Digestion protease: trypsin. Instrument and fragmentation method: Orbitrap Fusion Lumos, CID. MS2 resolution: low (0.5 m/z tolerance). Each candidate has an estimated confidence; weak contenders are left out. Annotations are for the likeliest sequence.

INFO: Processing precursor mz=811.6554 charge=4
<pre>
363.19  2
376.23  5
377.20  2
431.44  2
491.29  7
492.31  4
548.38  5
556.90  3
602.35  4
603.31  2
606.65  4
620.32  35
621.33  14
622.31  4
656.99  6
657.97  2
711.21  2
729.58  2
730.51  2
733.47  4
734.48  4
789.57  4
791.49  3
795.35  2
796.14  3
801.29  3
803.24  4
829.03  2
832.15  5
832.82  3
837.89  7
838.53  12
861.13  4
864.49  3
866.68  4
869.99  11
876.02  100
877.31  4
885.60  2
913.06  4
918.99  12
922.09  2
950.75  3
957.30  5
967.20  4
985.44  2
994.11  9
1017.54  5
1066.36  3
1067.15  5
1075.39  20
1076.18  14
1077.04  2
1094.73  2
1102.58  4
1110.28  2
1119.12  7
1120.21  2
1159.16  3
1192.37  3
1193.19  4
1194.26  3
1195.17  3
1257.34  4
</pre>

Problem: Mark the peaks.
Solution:
376.23: y1
377.20: y1 isotope
491.29: y2
602.35: y3-H2O
603.31: y3-H2O isotope
620.32: y3
621.33: y3 isotope
733.47: y4
1075.39: b18++

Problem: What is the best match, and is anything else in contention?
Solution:
#1 DGK[TMT6plex]NNVAIAVTYNHDGSYSM[Oxidation]QIEDK[TMT6plex] (0.99)